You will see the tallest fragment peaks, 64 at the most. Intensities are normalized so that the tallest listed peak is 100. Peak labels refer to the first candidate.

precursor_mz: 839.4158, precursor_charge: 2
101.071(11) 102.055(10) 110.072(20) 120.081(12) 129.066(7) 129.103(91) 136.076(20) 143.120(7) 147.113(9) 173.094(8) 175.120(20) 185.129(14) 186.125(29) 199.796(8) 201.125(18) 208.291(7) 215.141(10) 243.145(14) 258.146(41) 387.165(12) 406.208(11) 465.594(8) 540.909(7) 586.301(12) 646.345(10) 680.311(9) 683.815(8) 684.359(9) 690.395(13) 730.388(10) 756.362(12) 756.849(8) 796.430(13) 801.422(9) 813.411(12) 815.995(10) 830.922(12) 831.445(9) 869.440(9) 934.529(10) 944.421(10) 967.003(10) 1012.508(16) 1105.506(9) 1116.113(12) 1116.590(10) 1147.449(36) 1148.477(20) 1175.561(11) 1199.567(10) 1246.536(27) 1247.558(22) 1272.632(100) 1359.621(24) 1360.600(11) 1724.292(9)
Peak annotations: y1 175.120; y6 796.430; y8 1012.508; y9 1175.561; y10 1272.632; b4 406.208; p-NH3++ 830.922; int. GGK 243.145; imm. Y 136.076
Likeliest peptide: YGGKPYTDYLTMLR
Est. probability: 0.90
Modifications: none
Chemical formula: C77H116N18O22S
Intensity explained: 24%
Bonds covered: 5 of 13
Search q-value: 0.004
Precursor neutral mass: 1676.817 Da
Stretches of unproven order: Y1-K4, T7-D8, Y9-L13

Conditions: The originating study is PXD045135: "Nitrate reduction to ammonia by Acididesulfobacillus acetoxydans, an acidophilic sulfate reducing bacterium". Biological source: Acididesulfobacillus acetoxydans. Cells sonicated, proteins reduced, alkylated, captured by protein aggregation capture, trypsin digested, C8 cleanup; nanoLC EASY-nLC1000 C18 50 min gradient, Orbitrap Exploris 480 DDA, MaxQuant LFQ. Recorded for this sample: strain: DSM 29876; material: cells; medium: anoxic basal medium with glycerol and yeast extract; time: mid-exponential phase; treatment: nitrate as electron acceptor (20 mM nitrate). Digestion enzyme: trypsin. Acquisition: HCD on Orbitrap Exploris 480.